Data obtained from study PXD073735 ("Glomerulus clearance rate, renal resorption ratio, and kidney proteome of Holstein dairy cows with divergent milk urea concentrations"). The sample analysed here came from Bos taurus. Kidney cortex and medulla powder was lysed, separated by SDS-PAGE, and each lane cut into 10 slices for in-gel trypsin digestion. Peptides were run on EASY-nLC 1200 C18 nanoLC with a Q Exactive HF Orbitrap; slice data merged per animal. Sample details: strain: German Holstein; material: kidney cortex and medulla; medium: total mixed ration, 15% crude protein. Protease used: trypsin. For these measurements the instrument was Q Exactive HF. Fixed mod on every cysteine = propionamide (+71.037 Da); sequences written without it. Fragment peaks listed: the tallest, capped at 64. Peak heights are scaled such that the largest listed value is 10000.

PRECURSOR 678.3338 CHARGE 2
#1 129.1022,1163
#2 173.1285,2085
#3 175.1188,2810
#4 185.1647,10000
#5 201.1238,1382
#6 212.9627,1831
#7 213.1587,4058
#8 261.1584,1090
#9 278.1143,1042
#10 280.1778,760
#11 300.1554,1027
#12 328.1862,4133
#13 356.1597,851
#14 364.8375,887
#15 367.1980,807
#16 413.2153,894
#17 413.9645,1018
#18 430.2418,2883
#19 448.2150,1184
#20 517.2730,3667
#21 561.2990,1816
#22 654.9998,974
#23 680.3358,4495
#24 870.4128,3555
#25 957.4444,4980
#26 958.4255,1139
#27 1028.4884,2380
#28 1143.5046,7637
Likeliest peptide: VLDASW(kyn)YSPGTR (confidence 0.90)
Calculated mass: 1354.6517 Da
Mass error: +1.0 ppm
Explained intensity: 76%
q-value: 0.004
Organism: Bos taurus
Observed mass: 1354.653 Da
Residues the ladder does not order: V1-L2, P9-T11
Matched peaks:
#1 129.1022,1163 [?]
#2 173.1285,2085 [?]
#3 175.1188,2810 [y1]
#4 185.1647,10000 [a2]
#5 201.1238,1382 [?]
#6 212.9627,1831 [?]
#7 213.1587,4058 [b2]
#8 261.1584,1090 [?]
#9 278.1143,1042 [internal SW(kyn)]
#10 280.1778,760 [?]
#11 300.1554,1027 [internal LDA]
#12 328.1862,4133 [b3]
#13 356.1597,851 [?]
#14 364.8375,887 [?]
#15 367.1980,807 [?]
#16 413.2153,894 [y4-NH3]
#17 413.9645,1018 [?]
#18 430.2418,2883 [y4]
#19 448.2150,1184 [?]
#20 517.2730,3667 [y5]
#21 561.2990,1816 [?]
#22 654.9998,974 [?]
#23 680.3358,4495 [y6]
#24 870.4128,3555 [y7]
#25 957.4444,4980 [y8]
#26 958.4255,1139 [?]
#27 1028.4884,2380 [y9]
#28 1143.5046,7637 [y10]